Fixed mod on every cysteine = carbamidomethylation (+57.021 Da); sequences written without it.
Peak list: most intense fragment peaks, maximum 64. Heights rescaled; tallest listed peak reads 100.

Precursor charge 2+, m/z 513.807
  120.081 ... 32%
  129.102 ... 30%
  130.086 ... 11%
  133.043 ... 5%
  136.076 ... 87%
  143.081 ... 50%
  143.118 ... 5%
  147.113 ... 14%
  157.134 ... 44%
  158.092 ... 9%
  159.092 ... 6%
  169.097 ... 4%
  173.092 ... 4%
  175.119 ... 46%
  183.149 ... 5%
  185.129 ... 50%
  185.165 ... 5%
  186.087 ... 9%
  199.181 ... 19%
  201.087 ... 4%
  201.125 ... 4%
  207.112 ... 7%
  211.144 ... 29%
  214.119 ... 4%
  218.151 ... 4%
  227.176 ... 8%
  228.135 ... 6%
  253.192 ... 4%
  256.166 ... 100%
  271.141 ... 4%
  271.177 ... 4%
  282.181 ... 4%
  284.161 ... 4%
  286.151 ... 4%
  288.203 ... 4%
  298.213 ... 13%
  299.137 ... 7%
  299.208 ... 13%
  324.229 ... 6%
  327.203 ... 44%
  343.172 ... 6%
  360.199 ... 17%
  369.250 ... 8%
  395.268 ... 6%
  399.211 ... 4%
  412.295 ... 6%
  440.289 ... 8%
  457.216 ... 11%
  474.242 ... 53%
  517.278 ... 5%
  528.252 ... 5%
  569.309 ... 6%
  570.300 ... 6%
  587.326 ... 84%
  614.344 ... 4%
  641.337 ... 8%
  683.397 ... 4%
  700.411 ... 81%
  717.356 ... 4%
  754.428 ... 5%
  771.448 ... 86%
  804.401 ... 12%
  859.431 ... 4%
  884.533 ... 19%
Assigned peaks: y1 (175.12); y3 (360.20); y4 (474.24); y5 (587.33); y6 (700.41); y7 (771.45); y8 (884.53); b2 (143.08); b3 (256.17); b4 (327.20); b5 (440.29); y1-NH3 (158.09); y2-NH3 (286.15); y3-NH3 (343.17); y4-NH3 (457.22); y5-NH3 (570.30); y7-NH3 (754.43); a4 (299.21); a5 (412.30); AL-CO internal (157.13); AL internal (185.13); GQ internal (186.09); LI-CO internal (199.18); LI internal (227.18); IN internal (228.14); LAL internal (298.21); ALAL internal (369.25)
Candidate: AALALINGQR
Reliability: 0.99
Modified residues: none; Theoretical neutral mass: 1025.5982 Da; Intensity explained: 69%; Residues whose order the peaks leave open: G8-Q9

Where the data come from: For digestion, trypsin was used. MS2 spectra: HCD, acquired on Q Exactive HF.